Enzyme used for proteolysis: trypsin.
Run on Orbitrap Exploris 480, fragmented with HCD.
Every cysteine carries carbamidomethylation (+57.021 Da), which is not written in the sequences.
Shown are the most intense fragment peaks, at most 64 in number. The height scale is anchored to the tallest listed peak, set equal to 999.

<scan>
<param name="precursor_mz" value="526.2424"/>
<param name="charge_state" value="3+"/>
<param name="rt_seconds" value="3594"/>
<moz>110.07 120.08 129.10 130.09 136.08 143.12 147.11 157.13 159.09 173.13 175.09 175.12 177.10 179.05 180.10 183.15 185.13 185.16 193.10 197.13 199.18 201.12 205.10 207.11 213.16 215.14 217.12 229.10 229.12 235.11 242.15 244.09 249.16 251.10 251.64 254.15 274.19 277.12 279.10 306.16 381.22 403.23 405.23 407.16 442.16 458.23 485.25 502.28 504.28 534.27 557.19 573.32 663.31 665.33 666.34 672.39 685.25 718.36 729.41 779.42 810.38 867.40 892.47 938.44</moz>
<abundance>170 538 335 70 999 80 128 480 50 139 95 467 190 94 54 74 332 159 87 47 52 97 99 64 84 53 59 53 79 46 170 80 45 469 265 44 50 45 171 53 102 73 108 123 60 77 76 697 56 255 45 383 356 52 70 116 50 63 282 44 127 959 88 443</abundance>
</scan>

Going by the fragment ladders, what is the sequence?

The precursor at m/z 526.2424, charge 3+, has a neutral mass of 1575.705 Da.

y ions: C-terminus first, starting mass water plus a proton (19.018):
y1 175.12: +156.10 = R
y2 274.19: +99.07 = V
y3 405.23: +131.04 = M
y4 502.28: +97.05 = P
y5 573.32: +71.04 = A
y6 672.39: +99.07 = V
y7 729.41: +57.02 = G
y8 892.47: +163.06 = Y
From the end of the y ladder to the whole peptide (MH+): 684.24 = a gap that this step does not resolve

The b series is read from the N-terminus and starts from a proton (1.007):
b2 279.10: +278.09 = possibly D + Y, or F + M, or M + M(+15.99) (order not shown)
b3 442.16: +163.06 = Y
b4 557.19: +115.03 = D
b5 685.25: +128.06 = Q

So far the sequence reads [278.09]YDQYGVAPMVR, with masses in place of the unread parts.

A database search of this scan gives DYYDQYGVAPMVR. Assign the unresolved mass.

The gap of 278.09 is DY, calculated 278.090.
Total: 1575.703 Da calculated, 1575.705 Da from the precursor.

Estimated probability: 0.99
Annotated peaks:
m/z 136.08: imm(Y)
m/z 175.12: y1+
m/z 251.10: a2+
m/z 251.64: y4++
m/z 274.19: y2+
m/z 279.10: b2+
m/z 405.23: y3+
m/z 407.16: internal YDQ
m/z 442.16: b3+
m/z 485.25: y4-NH3+
m/z 502.28: y4+
m/z 557.19: b4+
m/z 573.32: y5+
m/z 672.39: y6+
m/z 685.25: b5+
m/z 729.41: y7+
m/z 892.47: y8+
Likely also present: LAGFEMIDR (2+), giving b2+ 185.13, b3+ 242.15, y3+ 403.23, y4+ 534.27, y5+ 663.31, y6+ 810.38, y7+ 867.40, y8+ 938.44